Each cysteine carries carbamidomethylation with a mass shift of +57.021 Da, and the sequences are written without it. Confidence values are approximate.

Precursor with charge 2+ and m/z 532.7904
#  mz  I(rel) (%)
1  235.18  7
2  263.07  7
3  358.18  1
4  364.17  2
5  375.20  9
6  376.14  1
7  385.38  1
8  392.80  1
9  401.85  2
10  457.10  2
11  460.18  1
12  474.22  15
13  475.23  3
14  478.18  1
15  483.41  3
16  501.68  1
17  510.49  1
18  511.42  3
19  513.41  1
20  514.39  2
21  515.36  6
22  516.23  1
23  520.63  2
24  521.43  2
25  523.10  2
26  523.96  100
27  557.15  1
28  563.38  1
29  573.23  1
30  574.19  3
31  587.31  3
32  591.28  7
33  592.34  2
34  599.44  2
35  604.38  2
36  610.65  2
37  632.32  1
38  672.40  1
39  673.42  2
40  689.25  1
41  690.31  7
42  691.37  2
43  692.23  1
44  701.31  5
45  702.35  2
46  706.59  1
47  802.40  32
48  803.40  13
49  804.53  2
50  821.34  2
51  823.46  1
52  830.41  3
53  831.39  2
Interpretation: VYTNIVNNK (secure, 99%)
PTMs: none
Formula: C47H77N13O15
Backbone bonds with an ion: 6 of 8
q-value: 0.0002
Protein's organism: Ceratopteris richardii
Measured neutral mass: 1063.566 Da
Identified fragments:
m/z 523.96: parent-H2O^2
m/z 802.40: y7
m/z 474.22: y4
m/z 803.40: y7 M+1
m/z 375.20: y3
m/z 591.28: b5
m/z 235.18: a2
m/z 263.07: b2
m/z 690.31: b6
m/z 701.31: y6
m/z 574.19: b5-NH3
m/z 475.23: y4 M+1
m/z 483.41: y8^2
m/z 587.31: y5
m/z 691.37: b6 M+1
m/z 673.42: b6-NH3
m/z 592.34: b5 M+1
m/z 364.17: b3
m/z 401.85: y7^2
m/z 702.35: y6 M+1
m/z 376.14: y3 M+1

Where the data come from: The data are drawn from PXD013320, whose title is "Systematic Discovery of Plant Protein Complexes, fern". The sample under study is from Ceratopteris richardii. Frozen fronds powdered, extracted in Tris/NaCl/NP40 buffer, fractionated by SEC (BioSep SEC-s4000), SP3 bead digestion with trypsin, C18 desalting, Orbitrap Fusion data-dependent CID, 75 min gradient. Conditions of this sample: run type: fraction series; material: frond extract; extract: native extract, size exclusion chromatography. The protease used was trypsin. The peptides were measured on Orbitrap Fusion. Fragment masses are of low resolution, good to about 0.5 m/z.